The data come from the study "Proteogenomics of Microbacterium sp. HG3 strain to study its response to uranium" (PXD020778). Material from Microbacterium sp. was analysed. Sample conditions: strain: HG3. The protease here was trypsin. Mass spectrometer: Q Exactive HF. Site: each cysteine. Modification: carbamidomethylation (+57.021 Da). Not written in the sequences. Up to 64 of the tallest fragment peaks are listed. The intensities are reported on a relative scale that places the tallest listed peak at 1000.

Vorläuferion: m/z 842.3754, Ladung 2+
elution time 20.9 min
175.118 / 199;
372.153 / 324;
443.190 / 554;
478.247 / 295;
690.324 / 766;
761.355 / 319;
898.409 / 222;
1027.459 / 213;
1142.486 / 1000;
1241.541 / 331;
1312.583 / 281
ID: DGAQAVDEHAPDATMR, 0.99
Modified residues: none
Chemical formula: C67H106N22O27S
Calculated mass: 1682.7318 Da
Matched intensity: 100%
Bond coverage: 9 of 15
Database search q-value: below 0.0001
Measured neutral mass: 1682.736 Da
Residues the ladder does not order: D1-Q4, P11-D12, A13-M15
Assignments:
175.118 / 199 <y1>;
372.153 / 324 <b4>;
443.190 / 554 <b5>;
478.247 / 295 <y4>;
690.324 / 766 <y6>;
761.355 / 319 <y7>;
898.409 / 222 <y8>;
1027.459 / 213 <y9>;
1142.486 / 1000 <y10>;
1241.541 / 331 <y11>;
1312.583 / 281 <y12>